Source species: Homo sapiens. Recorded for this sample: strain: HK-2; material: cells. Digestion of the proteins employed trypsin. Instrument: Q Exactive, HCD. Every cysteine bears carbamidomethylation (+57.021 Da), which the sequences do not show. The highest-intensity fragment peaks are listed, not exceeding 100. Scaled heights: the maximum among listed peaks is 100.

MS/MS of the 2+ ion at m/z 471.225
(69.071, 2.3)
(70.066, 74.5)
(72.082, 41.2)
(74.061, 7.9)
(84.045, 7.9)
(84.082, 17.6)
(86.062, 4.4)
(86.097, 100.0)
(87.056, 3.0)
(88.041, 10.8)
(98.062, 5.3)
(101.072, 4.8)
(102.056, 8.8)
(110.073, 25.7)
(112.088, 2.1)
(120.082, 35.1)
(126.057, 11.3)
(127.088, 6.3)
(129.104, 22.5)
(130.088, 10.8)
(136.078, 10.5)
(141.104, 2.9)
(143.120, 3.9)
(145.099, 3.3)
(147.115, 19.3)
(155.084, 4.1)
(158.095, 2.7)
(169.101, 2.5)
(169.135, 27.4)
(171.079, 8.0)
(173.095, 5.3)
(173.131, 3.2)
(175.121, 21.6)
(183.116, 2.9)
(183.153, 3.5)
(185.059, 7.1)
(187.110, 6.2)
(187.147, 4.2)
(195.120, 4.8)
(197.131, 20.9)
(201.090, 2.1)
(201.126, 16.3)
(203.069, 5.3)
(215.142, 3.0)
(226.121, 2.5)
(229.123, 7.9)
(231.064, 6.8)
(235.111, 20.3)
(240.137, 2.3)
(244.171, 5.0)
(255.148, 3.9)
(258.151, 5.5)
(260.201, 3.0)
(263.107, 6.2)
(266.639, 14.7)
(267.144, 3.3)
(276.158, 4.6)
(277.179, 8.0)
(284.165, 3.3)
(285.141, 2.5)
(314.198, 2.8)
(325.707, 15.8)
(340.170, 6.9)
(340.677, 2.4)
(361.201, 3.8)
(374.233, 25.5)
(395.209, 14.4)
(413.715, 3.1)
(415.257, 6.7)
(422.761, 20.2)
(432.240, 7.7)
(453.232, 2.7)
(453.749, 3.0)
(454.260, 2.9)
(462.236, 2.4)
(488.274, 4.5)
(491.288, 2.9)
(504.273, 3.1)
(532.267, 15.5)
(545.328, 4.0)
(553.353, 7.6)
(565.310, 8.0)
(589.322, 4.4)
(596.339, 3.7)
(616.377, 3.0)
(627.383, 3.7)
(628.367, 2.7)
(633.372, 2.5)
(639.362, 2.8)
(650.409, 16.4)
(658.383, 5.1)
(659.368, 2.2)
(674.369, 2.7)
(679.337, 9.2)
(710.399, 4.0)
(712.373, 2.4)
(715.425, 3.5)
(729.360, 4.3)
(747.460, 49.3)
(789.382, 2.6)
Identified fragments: {"88.041": "a1", "110.073": "imm(H)", "112.088": "imm(R-NH3)", "120.082": "imm(F)", "136.078": "imm(Y)", "158.095": "y1-NH3", "175.121": "y1", "235.111": "a2", "263.107": "b2", "266.639": "y4++", "340.170": "y5++", "395.209": "y3", "413.715": "y6++", "532.267": "y4", "679.337": "y5"}
Call: DFFHGYR
Confidence: about even, 40%
Competing matches: nothing close